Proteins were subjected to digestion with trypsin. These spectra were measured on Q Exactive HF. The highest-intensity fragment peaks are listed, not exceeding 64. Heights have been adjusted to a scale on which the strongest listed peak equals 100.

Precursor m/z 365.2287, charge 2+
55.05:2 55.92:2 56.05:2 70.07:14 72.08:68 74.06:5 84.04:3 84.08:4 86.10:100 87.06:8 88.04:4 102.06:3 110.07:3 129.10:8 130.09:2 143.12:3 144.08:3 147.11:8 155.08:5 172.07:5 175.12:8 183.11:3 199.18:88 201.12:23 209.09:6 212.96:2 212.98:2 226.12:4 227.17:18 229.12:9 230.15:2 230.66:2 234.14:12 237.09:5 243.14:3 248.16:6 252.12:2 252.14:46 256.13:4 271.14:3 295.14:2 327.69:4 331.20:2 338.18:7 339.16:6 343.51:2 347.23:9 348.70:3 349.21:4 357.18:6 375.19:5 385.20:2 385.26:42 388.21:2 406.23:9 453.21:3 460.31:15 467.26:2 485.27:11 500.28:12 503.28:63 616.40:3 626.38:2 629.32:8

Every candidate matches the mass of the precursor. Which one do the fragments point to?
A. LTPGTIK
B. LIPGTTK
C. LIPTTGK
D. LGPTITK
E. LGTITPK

Pick B, LIPGTTK. The matched b and y ions number 1 for A, 7 for B, 5 for C, 2 for D and 1 for E.

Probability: 95%
Peak assignments: 70.07 is P immonium, 74.06 is T immonium, 84.08 is K-NH3 immonium, 86.10 is L/I immonium, 129.10 is y1-H2O, 130.09 is y1-NH3, 147.11 is y1, 155.08 is int PG, 199.18 is a2, 227.17 is b2, 230.15 is y2-H2O, 243.14 is y5-H2O^2, 248.16 is y2, 252.14 is y5^2, 256.13 is int PGT, 331.20 is y3-H2O, 349.21 is y3, 357.18 is int PGTT, 388.21 is y4-H2O, 406.23 is y4, 485.27 is y5-H2O, 503.28 is y5